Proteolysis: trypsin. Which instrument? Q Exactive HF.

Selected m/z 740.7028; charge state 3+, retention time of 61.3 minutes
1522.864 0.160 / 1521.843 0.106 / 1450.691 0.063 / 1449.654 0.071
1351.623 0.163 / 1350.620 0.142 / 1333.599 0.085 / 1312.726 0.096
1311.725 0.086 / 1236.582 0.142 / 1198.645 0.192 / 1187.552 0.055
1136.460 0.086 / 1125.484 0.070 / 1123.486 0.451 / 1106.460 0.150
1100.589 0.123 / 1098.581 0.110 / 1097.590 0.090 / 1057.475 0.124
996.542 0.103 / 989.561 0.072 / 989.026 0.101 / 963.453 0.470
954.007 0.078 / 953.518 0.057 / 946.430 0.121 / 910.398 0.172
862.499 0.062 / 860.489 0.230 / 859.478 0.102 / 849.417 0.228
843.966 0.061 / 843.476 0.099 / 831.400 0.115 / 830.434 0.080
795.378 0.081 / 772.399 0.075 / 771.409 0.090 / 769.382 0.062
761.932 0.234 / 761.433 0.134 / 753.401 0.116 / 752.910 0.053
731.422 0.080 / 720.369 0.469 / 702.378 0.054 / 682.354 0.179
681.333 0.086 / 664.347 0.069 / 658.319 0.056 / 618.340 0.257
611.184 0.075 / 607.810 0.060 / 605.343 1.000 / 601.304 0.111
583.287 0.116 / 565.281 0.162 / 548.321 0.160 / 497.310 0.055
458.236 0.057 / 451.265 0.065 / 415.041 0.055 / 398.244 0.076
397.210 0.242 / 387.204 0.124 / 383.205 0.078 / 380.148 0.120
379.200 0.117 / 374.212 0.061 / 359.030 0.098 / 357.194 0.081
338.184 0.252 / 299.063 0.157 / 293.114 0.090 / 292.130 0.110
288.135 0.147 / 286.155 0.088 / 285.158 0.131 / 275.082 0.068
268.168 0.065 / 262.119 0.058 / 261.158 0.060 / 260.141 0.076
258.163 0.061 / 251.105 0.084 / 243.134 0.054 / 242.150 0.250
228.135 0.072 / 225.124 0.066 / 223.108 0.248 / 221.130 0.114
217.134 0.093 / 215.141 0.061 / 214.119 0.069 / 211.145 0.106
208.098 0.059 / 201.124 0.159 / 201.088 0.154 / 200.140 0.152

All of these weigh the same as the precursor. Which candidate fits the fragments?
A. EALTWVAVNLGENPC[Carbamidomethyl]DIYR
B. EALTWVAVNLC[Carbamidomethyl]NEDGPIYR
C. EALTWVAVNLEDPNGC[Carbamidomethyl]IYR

B fits best.

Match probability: 0.99
Marked peaks: b2 (201.088), GPI internal (268.168), AVN internal (285.158), y2 (338.184), WVA internal (357.194), TWV internal (387.204), b4-H2O (397.210), AVNL internal (398.244), y3 (451.265), y4 (548.321), b5-H2O (583.287), b5 (601.304), y5 (605.343), b6-H2O (682.354), y6 (720.369), b7-H2O (753.401), b7 (771.409), y7-H2O (831.400), y7 (849.417), y8-NH3 (946.430), y8 (963.453), b10 (1097.590), y9-NH3 (1106.460), y9 (1123.486), y10 (1236.582), y11-NH3 (1333.599), y11 (1350.620), y11 M+1 (1351.623)
Apparently also in the isolation window: LQAGYYPLLTTHQIPFAQR/3 at m/z 739.73, with b2 (242.150), y5 (618.340), y6 (731.422), y7 (859.478), y8 (996.542), y10 (1198.645), y11 (1311.725)